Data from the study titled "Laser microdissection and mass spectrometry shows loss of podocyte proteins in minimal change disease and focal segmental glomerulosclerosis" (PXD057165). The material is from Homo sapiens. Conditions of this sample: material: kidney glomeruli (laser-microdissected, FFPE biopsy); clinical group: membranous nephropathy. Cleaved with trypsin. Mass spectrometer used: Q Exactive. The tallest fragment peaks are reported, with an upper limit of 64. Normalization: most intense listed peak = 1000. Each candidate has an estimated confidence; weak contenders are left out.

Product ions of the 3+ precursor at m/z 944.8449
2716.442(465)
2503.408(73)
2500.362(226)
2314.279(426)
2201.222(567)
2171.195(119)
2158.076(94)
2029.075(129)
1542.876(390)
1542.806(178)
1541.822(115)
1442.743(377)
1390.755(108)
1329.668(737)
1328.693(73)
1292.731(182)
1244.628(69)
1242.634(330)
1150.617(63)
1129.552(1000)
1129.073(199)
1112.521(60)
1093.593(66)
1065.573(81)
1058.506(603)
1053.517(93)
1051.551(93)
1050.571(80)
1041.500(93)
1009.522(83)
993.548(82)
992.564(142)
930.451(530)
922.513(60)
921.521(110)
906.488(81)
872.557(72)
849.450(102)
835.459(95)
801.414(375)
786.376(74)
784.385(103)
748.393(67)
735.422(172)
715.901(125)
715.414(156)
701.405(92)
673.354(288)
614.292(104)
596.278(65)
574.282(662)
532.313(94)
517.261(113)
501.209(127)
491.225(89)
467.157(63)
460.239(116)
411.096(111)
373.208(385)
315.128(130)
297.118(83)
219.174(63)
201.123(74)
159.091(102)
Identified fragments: [(1129.552, "y11"), (1329.668, "y13"), (574.282, "y6"), (1058.506, "y10"), (2201.222, "y21"), (930.451, "y9"), (2314.279, "y22"), (373.208, "y3"), (1442.743, "y14"), (801.414, "y8"), (1242.634, "y12"), (673.354, "y7"), (2500.362, "y23"), (315.128, "b4-H2O"), (501.209, "b5-H2O"), (460.239, "y4"), (1541.822, "y15"), (517.261, "y5"), (1390.755, "b13"), (614.292, "b6-H2O"), (784.385, "y8-NH3"), (159.091, "imm. W"), (835.459, "y16++"), (1041.500, "y10-NH3"), (1050.571, "y20++"), (786.376, "b8-H2O"), (201.123, "LS internal"), (1112.521, "y11-NH3")]
Proposed peptide: GSSTWLTAFVLKVLSLAQEQVGGSPEK
Estimated probability: 0.99
Modified residues: none | Precursor mass error: +2.1 ppm | Matched intensity: 65% | Bond coverage: 18 of 26 | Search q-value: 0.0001 | Protein match: Complement C4-B (C4B, P0C0L5) | Position in protein: 1073-1099 | Precursor neutral mass: 2831.513 Da